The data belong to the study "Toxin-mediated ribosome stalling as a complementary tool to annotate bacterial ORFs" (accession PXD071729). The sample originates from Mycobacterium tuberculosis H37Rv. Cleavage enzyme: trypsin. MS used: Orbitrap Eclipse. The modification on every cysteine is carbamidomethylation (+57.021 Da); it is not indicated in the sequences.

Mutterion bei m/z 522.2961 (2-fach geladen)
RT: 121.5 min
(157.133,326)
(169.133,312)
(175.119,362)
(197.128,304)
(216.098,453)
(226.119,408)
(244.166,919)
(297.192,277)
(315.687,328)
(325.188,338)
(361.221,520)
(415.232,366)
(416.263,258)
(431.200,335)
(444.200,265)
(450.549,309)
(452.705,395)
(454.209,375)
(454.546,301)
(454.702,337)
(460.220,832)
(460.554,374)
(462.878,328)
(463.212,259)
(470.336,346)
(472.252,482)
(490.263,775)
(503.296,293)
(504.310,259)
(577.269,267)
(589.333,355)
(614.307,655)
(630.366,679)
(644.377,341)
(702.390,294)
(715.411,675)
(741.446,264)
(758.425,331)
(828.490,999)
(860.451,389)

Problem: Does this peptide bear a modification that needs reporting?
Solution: None.

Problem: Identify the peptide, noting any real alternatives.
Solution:
- SQLALDVAAR (confident)

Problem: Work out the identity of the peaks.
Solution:
- 175.12: y1
- 416.26: y4
- 644.38: y6
- 715.41: y7
- 828.49: y8
- 216.10: b2

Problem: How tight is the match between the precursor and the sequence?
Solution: By calculation the m/z is 522.2958, which means an error of +0.5 ppm.

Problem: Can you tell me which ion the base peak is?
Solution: The signal at m/z 828.490 corresponds to y8, namely the last 8 residues (LALDVAAR), charge 1+.